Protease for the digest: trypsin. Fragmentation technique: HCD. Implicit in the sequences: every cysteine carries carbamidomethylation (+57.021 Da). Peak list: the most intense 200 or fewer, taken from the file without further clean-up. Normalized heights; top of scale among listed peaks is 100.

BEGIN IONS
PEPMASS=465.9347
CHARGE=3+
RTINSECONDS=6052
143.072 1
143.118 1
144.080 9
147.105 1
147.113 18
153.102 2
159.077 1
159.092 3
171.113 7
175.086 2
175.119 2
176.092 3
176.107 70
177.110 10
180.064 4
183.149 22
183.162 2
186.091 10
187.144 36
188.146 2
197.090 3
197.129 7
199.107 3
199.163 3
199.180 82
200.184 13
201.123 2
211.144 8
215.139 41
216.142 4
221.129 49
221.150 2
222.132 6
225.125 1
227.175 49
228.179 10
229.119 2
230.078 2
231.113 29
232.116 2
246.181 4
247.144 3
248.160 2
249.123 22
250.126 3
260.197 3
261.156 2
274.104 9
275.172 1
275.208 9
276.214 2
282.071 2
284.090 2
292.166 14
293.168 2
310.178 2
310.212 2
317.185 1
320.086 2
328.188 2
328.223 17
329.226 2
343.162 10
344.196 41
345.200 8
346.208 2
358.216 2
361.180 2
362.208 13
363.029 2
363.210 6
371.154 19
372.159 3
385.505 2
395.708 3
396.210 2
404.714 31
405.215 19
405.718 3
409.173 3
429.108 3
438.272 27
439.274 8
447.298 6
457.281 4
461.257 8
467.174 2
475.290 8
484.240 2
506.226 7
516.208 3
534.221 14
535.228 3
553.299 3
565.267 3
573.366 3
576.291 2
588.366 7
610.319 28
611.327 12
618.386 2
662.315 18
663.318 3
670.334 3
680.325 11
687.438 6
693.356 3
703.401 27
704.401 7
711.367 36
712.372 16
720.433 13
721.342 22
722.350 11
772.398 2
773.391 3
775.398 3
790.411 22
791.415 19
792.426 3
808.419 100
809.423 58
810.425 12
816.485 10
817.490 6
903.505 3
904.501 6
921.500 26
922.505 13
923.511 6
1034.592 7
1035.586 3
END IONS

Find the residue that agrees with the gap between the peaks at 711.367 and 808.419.
With a residue mass of 97.053, proline (P) matches the gap of 97.052.

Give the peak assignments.
147.113,y1
275.208,y2
438.272,y3
553.299,y4
610.319,y5
711.367,y6
808.419,y7
404.714,y7^2
921.500,y8
461.257,y8^2
1034.592,y9
249.123,b2
362.208,b3
475.290,b4
693.356,y6-H2O
790.411,y7-H2O
395.708,y7-H2O^2
903.505,y8-H2O
231.113,b2-H2O
344.196,b3-H2O
457.281,b4-H2O
221.129,a2
447.298,a4
159.077,internal TG
171.113,internal PT-CO
183.149,internal LP-CO
187.144,internal TL-CO
197.129,internal TL-H2O
199.107,internal PT
199.180,internal LI-CO
211.144,internal LP
215.139,internal TL
227.175,internal LI
274.104,internal TGD
292.166,internal YK
310.212,internal TLI-H2O
328.223,internal TLI
371.154,internal PTGD
534.221,internal PTGDY
662.315,internal PTGDYK
188.146,internal TL-CO iso1
200.184,internal LI-CO iso1
216.142,internal TL iso1
222.132,a2 iso1
228.179,internal LI iso1
232.116,b2-H2O iso1
250.126,b2 iso1
276.214,y2 iso1
293.168,internal YK iso1
329.226,internal TLI iso1
345.200,b3-H2O iso1
363.210,b3 iso1
372.159,internal PTGD iso1
396.210,y7-H2O^2 iso1
405.215,y7^2 iso1
405.718,y7^2 iso2
439.274,y3 iso1
535.228,internal PTGDY iso1
611.327,y5 iso1
663.318,internal PTGDYK iso1
712.372,y6 iso1
791.415,y7-H2O iso1
809.423,y7 iso1
810.425,y7 iso2
922.505,y8 iso1
923.511,y8 iso2

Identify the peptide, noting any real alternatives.
#1 FTLILPTGDYKK (99%)

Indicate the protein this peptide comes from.
Transporter (Bd0260, Q6MR39, Bdellovibrio bacteriovorus), residues 116 to 127.

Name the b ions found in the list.
b2, b3 and b4.